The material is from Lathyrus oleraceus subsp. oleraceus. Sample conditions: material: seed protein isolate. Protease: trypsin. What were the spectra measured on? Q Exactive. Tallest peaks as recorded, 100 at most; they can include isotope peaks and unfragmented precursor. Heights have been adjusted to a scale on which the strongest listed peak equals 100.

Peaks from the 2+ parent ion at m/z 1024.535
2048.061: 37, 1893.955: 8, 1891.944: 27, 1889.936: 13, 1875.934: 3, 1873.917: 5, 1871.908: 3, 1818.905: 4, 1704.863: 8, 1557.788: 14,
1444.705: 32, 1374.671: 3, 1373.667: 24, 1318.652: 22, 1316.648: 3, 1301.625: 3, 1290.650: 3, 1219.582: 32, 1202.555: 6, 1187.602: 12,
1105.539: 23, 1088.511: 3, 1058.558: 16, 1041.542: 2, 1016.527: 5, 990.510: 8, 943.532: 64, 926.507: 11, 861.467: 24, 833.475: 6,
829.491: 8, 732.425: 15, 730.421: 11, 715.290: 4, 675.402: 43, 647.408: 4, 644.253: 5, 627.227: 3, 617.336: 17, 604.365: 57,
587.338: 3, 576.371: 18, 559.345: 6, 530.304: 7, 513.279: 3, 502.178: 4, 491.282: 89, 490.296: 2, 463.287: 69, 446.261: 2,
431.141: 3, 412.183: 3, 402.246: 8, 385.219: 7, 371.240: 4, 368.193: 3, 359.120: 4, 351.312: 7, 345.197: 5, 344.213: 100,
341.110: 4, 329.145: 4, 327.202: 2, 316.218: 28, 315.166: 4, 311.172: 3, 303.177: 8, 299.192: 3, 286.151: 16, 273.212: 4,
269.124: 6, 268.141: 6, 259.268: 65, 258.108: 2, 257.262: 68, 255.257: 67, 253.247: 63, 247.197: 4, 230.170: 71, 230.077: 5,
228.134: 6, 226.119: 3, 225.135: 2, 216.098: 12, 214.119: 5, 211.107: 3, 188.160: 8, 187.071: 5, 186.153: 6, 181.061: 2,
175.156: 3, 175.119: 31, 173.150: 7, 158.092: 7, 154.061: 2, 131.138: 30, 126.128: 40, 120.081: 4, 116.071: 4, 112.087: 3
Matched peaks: 175.119 y(1) +R | 303.177 y(2) +Q | 402.246 y(3) +V | 530.304 y(4) +Q | 617.336 y(5) +S | 730.421 y(6) +I | 829.491 y(7) +V | 943.532 y(8) +N | 1058.558 y(9) +D | 1187.602 y(10) +E | 1316.648 y(11) +E | 1373.667 y(12) +G | 1444.705 y(13) +A | 1557.788 y(14) +L | 1704.863 y(15) +F | 344.213 b(1) +[TMT6plex]-N | 491.282 b(2) +F | 604.365 b(3) +L | 675.402 b(4) +A | 732.425 b(5) +G | 861.467 b(6) +E | 990.510 b(7) +E | 1105.539 b(8) +D | 1219.582 b(9) +N | 1318.652 b(10) +V | 158.092 y(1)-NH3 | 286.151 y(2)-NH3 | 385.219 y(3)-NH3 | 513.279 y(4)-NH3 | 926.507 y(8)-NH3 | 1041.542 y(9)-NH3 | 587.338 b(3)-NH3 | 1088.511 b(8)-NH3 | 1202.555 b(9)-NH3 | 1301.625 b(10)-NH3 | 316.218 a(1) | 463.287 a(2) | 576.371 a(3) | 647.408 a(4) | 833.475 a(6) | 1290.650 a(10) | 2048.061 parent | 187.071 GE internal | 214.119 NV internal | 216.098 SQ internal | 228.134 QV internal | 230.077 DN internal | 258.108 AGE internal | 315.166 SQV internal | 327.202 NVI internal | 329.145 DNV internal | 341.110 EDN-H2O internal | 359.120 EDN internal | 431.141 GEED internal | 112.087 immonium R-NH3 | 120.081 immonium F | 230.170 tag ion | 126.128 reporter ion | 131.138 reporter ion | 1374.671 y(12) 13C
Candidate peptides: {"[TMT6plex]-NFLAGEEDNVISQVQR": "99%"}
Calculated mass: 2047.0537 Da
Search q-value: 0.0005
Measured neutral mass: 2047.055 Da